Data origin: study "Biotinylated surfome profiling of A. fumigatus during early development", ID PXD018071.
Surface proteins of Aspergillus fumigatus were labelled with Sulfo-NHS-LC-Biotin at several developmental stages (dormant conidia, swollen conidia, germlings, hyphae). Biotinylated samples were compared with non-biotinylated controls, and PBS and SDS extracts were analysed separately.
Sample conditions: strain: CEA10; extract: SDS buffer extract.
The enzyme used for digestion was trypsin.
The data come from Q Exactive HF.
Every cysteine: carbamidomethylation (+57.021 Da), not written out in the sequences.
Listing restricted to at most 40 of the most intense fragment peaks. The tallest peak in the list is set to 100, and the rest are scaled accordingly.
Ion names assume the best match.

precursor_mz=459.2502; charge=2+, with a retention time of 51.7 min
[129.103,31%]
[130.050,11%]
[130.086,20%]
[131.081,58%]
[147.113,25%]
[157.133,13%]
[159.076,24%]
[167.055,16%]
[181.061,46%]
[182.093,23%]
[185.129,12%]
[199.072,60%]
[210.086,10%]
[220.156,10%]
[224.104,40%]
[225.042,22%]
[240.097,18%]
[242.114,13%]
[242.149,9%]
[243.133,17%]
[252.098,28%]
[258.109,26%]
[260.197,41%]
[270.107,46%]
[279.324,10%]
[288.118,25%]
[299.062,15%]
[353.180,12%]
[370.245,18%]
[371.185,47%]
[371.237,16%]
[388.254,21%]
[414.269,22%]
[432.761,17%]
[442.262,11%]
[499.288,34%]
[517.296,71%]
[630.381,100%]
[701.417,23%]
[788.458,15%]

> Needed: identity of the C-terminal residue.
Lysine, i.e. K.

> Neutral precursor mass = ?
That works out to 916.486 Da: (m/z − 1.00728) × 2.

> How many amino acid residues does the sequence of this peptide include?
Peptide length = 8 residues.

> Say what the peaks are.
147.113 y1 +K, 260.197 y2 +L, 388.254 y3 +Q, 517.296 y4 +E, 630.381 y5 +L, 701.417 y6 +A, 788.458 y7 +S, 130.050 b1 +[+42.0106]-S, 288.118 b3 +SA, 129.103 y1-18, 130.086 y1-17, 370.245 y3-18, 499.288 y4-18, 199.072 b2-18, 270.107 b3-18, 131.081 int SA-28, 157.133 int AL-28, 159.076 int SA, 185.129 int AL, 240.097 int EQ-18, 242.149 int QL, 243.133 int LE, 258.109 int EQ

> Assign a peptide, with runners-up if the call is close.
[+42.0106]-SSALEQLK
Match probability: 0.99

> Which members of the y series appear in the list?
y1, y2, y3, y4, y5, y6 and y7.

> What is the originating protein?
Transaldolase (KXV57_004093, A0A229WKR4), residues 2 to 9.

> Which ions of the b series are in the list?
b1 and b3.